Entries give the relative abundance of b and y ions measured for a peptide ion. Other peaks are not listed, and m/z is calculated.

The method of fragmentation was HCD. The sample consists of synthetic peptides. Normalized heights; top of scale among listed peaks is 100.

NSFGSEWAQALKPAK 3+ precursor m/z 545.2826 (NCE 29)
m/z 147.113 (15) = y1+
m/z 202.082 (29) = b2+
m/z 218.150 (2) = y2+
m/z 314.213 (1) = y6++
m/z 315.203 (37) = y3+
m/z 349.151 (10) = b3+
m/z 378.242 (3) = y7++
m/z 406.172 (2) = b4+
m/z 413.761 (6) = y8++
m/z 443.298 (15) = y4+
m/z 506.801 (16) = y9++
m/z 556.382 (11) = y5+
m/z 571.322 (10) = y10++
m/z 614.838 (25) = y11++
m/z 627.419 (19) = y6+
m/z 643.349 (100) = y12++
m/z 716.883 (70) = y13++
m/z 755.477 (15) = y7+
m/z 760.399 (23) = y14++
m/z 826.515 (18) = y8+
m/z 1012.594 (8) = y9+
m/z 1141.636 (2) = y10+
m/z 1228.668 (2) = y11+

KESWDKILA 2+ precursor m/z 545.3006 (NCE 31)
m/z 203.139 (100) = y2+
m/z 258.145 (31) = b2+
m/z 345.177 (10) = b3+
m/z 444.235 (41) = b7++
m/z 444.318 (26) = y4+
m/z 531.256 (15) = b4+
m/z 559.345 (21) = y5+
m/z 646.283 (82) = b5+
m/z 745.424 (18) = y6+
m/z 774.378 (100) = b6+
m/z 832.456 (69) = y7+
m/z 887.462 (74) = b7+
m/z 961.499 (33) = y8+

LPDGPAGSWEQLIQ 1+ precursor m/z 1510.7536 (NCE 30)
m/z 147.076 (7) = y1+
m/z 551.282 (36) = b6+
m/z 608.304 (23) = b7+
m/z 695.336 (29) = b8+
m/z 881.415 (21) = b9+
m/z 1010.458 (49) = b10+
m/z 1128.568 (16) = y10+
m/z 1138.516 (100) = b11+
m/z 1185.590 (21) = y11+
m/z 1251.600 (87) = b12+
m/z 1364.684 (39) = b13+
m/z 1397.670 (14) = y13+

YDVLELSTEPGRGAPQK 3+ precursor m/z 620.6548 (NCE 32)
m/z 147.113 (16) = y1+
m/z 279.098 (100) = b2+
m/z 372.224 (30) = y3+
m/z 378.166 (39) = b3+
m/z 405.733 (24) = y8++
m/z 443.261 (3) = y4+
m/z 470.254 (4) = y9++
m/z 491.250 (4) = b4+
m/z 520.778 (14) = y10++
m/z 564.294 (57) = y11++
m/z 620.293 (38) = b5+
m/z 620.836 (90) = y12++
m/z 685.357 (86) = y13++
m/z 713.405 (3) = y7+
m/z 733.377 (4) = b6+
m/z 741.899 (64) = y14++
m/z 791.433 (29) = y15++
m/z 810.458 (92) = y8+
m/z 848.947 (19) = y16++
m/z 939.501 (18) = y9+
m/z 1040.548 (17) = y10+
m/z 1127.580 (30) = y11+
m/z 1240.664 (4) = y12+

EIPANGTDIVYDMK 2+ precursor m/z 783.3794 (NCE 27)
m/z 147.113 (2) = y1+
m/z 243.134 (4) = b2+
m/z 278.153 (7) = y2+
m/z 393.180 (3) = y3+
m/z 556.244 (7) = y4+
m/z 655.312 (3) = y5+
m/z 662.316 (100) = y12++
m/z 718.858 (2) = y13++
m/z 768.396 (5) = y6+
m/z 883.423 (3) = y7+
m/z 984.471 (2) = y8+
m/z 1041.492 (8) = y9+
m/z 1155.535 (12) = y10+
m/z 1226.572 (5) = y11+
m/z 1323.625 (14) = y12+

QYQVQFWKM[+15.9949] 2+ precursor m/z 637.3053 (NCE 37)
m/z 166.053 (46) = y1+
m/z 292.129 (41) = b2+
m/z 294.148 (100) = y2+
m/z 420.188 (20) = b3+
m/z 480.228 (36) = y3+
m/z 519.256 (3) = b4+
m/z 627.296 (20) = y4+
m/z 755.354 (11) = y5+
m/z 854.423 (8) = y6+
m/z 982.482 (3) = y7+

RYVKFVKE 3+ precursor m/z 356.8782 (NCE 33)
m/z 148.060 (33) = y1+
m/z 276.155 (91) = y2+
m/z 320.172 (100) = b2+
m/z 325.697 (5) = y5++
m/z 347.705 (18) = b5++
m/z 375.224 (20) = y3+
m/z 397.240 (8) = b6++
m/z 419.240 (54) = b3+
m/z 522.292 (17) = y4+
m/z 547.335 (49) = b4+
m/z 650.387 (5) = y5+
m/z 694.404 (18) = b5+
m/z 793.472 (9) = b6+

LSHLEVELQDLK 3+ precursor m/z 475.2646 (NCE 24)
m/z 147.113 (12) = y1+
m/z 201.123 (4) = b2+
m/z 252.145 (3) = y4++
m/z 260.197 (34) = y2+
m/z 290.658 (16) = b5++
m/z 308.687 (17) = y5++
m/z 338.182 (12) = b3+
m/z 340.192 (12) = b6++
m/z 373.208 (2) = y6++
m/z 375.224 (25) = y3+
m/z 404.714 (15) = b7++
m/z 422.742 (4) = y7++
m/z 451.266 (10) = b4+
m/z 461.256 (4) = b8++
m/z 487.264 (4) = y8++
m/z 503.282 (63) = y4+
m/z 525.285 (1) = b9++
m/z 580.309 (75) = b5+
m/z 582.798 (2) = b10++
m/z 612.335 (2) = y10++
m/z 616.366 (100) = y5+
m/z 655.851 (27) = y11++
m/z 679.377 (51) = b6+
m/z 745.409 (46) = y6+
m/z 808.420 (53) = b7+
m/z 844.477 (7) = y7+
m/z 921.504 (5) = b8+
m/z 973.520 (2) = y8+
m/z 1086.604 (2) = y9+

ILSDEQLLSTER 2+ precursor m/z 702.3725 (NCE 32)
m/z 175.119 (7) = y1+
m/z 227.175 (24) = b2+
m/z 304.162 (3) = y2+
m/z 314.207 (4) = b3+
m/z 405.209 (6) = y3+
m/z 429.234 (2) = b4+
m/z 492.241 (31) = y4+
m/z 558.277 (1) = b5+
m/z 605.325 (30) = y5+
m/z 686.336 (5) = b6+
m/z 718.409 (23) = y6+
m/z 799.420 (2) = b7+
m/z 846.468 (20) = y7+
m/z 975.511 (19) = y8+
m/z 1090.537 (18) = y9+
m/z 1177.570 (100) = y10+
m/z 1290.654 (12) = y11+

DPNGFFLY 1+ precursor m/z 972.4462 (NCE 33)
m/z 295.165 (12) = y2+
m/z 327.130 (18) = b3+
m/z 384.151 (100) = b4+
m/z 531.220 (98) = b5+
m/z 678.288 (72) = b6+
m/z 791.372 (19) = b7+

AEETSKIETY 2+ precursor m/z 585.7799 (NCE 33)
m/z 182.081 (65) = y1+
m/z 201.087 (100) = b2+
m/z 283.129 (44) = y2+
m/z 330.130 (13) = b3+
m/z 412.171 (2) = y3+
m/z 431.177 (5) = b4+
m/z 518.209 (3) = b5+
m/z 525.255 (2) = y4+
m/z 646.304 (6) = b6+
m/z 653.350 (12) = y5+
m/z 740.383 (27) = y6+
m/z 759.388 (15) = b7+
m/z 841.430 (30) = y7+
m/z 888.431 (20) = b8+
m/z 970.473 (29) = y8+
m/z 989.479 (8) = b9+
m/z 1099.515 (1) = y9+

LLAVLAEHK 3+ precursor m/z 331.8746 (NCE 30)
m/z 147.113 (8) = y1+
m/z 227.175 (34) = b2+
m/z 284.172 (70) = y2+
m/z 298.213 (26) = b3+
m/z 299.171 (9) = y5++
m/z 348.706 (5) = y6++
m/z 384.224 (6) = y7++
m/z 397.281 (4) = b4+
m/z 413.214 (17) = y3+
m/z 484.251 (77) = y4+
m/z 597.336 (100) = y5+
m/z 696.404 (33) = y6+
m/z 767.441 (22) = y7+

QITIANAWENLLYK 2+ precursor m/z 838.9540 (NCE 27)
m/z 147.113 (10) = y1+
m/z 242.150 (37) = b2+
m/z 310.176 (25) = y2+
m/z 343.198 (24) = b3+
m/z 423.260 (14) = y3+
m/z 456.282 (6) = b4+
m/z 527.319 (8) = b5+
m/z 536.344 (6) = y4+
m/z 611.317 (2) = y10++
m/z 641.362 (3) = b6+
m/z 650.387 (14) = y5+
m/z 667.859 (2) = y11++
m/z 712.399 (4) = b7+
m/z 718.383 (2) = y12++
m/z 779.430 (24) = y6+
m/z 898.478 (2) = b8+
m/z 965.509 (51) = y7+
m/z 1036.546 (34) = y8+
m/z 1150.589 (69) = y9+
m/z 1221.626 (100) = y10+
m/z 1334.710 (29) = y11+
m/z 1435.758 (84) = y12+

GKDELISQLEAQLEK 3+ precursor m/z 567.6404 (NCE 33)
m/z 147.113 (24) = y1+
m/z 186.124 (13) = b2+
m/z 259.153 (3) = y4++
m/z 276.155 (29) = y2+
m/z 294.671 (1) = y5++
m/z 301.151 (11) = b3+
m/z 328.684 (7) = b6++
m/z 372.200 (6) = b7++
m/z 389.239 (42) = y3+
m/z 415.735 (4) = y7++
m/z 430.193 (11) = b4+
m/z 436.230 (3) = b8++
m/z 492.772 (2) = b9++
m/z 517.298 (18) = y4+
m/z 523.280 (1) = y9++
m/z 543.277 (67) = b5+
m/z 588.335 (81) = y5+
m/z 656.361 (51) = b6+
m/z 717.378 (100) = y6+
m/z 743.393 (14) = b7+
m/z 830.462 (62) = y7+
m/z 871.452 (36) = b8+
m/z 958.520 (5) = y8+
m/z 984.536 (6) = b9+
m/z 1045.552 (9) = y9+
m/z 1113.579 (1) = b10+
m/z 1184.616 (1) = b11+